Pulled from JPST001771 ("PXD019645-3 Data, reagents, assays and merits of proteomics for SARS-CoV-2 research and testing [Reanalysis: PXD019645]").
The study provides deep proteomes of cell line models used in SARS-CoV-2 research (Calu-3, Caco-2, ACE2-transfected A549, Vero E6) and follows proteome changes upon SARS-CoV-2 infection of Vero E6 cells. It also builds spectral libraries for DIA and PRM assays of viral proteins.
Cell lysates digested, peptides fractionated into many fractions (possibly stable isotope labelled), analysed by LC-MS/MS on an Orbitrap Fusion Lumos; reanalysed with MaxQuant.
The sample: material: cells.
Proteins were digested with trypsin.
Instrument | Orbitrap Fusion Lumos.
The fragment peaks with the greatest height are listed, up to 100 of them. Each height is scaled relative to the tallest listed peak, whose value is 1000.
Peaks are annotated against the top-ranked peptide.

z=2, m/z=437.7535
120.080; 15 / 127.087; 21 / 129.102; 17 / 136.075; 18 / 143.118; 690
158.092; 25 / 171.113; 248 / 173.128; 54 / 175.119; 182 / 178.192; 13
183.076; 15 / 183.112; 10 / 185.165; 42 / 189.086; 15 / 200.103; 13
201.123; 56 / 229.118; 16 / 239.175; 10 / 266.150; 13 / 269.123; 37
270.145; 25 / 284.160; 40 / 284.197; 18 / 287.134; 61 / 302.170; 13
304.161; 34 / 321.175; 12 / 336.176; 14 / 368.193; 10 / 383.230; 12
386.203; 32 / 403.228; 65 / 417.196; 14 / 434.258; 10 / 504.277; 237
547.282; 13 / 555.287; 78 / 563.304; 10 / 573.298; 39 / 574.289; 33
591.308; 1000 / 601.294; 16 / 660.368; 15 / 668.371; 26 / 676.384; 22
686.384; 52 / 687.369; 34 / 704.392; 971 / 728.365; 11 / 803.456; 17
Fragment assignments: [(175.119, "y1"), (304.161, "y2"), (403.228, "y3"), (504.277, "y4"), (591.308, "y5"), (704.392, "y6"), (803.456, "y7"), (171.113, "b2"), (284.197, "b3"), (158.092, "y1-17"), (287.134, "y2-17"), (386.203, "y3-17"), (573.298, "y5-18"), (686.384, "y6-18"), (687.369, "y6-17"), (143.118, "a2"), (173.128, "int(IS-28)"), (183.112, "int(IS-18)"), (189.086, "int(ST)"), (201.123, "int(IS)"), (229.118, "int(VE)"), (284.160, "int(IST-18)"), (302.170, "int(IST)"), (417.196, "int(STVE)")]
Putative peptide: AVISTVER
Conf.: firm
Formula: C37H67N11O13 | Calculated mass: 873.4920 Da | Precursor error: +0.5 ppm | Neutral mass: 873.492 Da